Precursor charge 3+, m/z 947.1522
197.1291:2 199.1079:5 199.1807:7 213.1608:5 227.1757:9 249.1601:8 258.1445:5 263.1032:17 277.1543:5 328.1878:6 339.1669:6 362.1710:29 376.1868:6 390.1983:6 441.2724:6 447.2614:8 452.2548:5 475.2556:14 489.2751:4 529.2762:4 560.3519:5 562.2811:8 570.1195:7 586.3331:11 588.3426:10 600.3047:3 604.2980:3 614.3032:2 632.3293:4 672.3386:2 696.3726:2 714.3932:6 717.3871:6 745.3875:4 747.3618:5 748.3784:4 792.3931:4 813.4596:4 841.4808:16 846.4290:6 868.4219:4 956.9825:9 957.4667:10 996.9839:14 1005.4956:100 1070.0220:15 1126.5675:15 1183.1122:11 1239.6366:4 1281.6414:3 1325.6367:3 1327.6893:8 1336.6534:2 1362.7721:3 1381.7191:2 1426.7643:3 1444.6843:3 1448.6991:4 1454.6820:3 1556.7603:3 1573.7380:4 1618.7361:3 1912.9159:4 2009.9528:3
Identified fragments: {"390.1983": "y3", "562.2811": "y5", "1281.6414": "y11", "1444.6843": "y12", "1573.7380": "y13", "1912.9159": "y16", "956.9825": "y16(2+)", "2009.9528": "y17", "1005.4956": "y17(2+)", "1070.0220": "y18(2+)", "1126.5675": "y19(2+)", "1183.1122": "y20(2+)", "1239.6366": "y21(2+)", "263.1032": "b2", "362.1710": "b3", "475.2556": "b4", "588.3426": "b5", "258.1445": "y2-H2O", "632.3293": "y11-H2O(2+)", "996.9839": "y17-NH3(2+)", "447.2614": "a4", "199.1807": "int(IL-CO)", "213.1608": "int(VI)", "227.1757": "int(IL)", "328.1878": "int(DVI)", "441.2724": "int(DVIL)"}
Possible identities:
1) FDVILLEPPLEEYYRETGITANEK | 99%
Mods: none | Elemental formula: C130H199N29O42 | Theoretical neutral mass: 2838.4327 Da | Matched intensity: 64% | Bonds covered: 12 of 23 | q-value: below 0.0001 | Precursor neutral mass: 2838.435 Da | Order not fixed by the main ion series: F1-D2, P9-E11, Y14-I19, T20-A21, N22-K24

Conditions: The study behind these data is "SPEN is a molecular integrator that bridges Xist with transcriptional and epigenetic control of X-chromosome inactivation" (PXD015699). Sample organism: Mus musculus. Experimental condition: material: nuclear extract; extract: GFP-trap immunoprecipitate. The protein sample was treated with trypsin for digestion. Mass spectrometer: Q Exactive HF-X. Fragmentation method: HCD.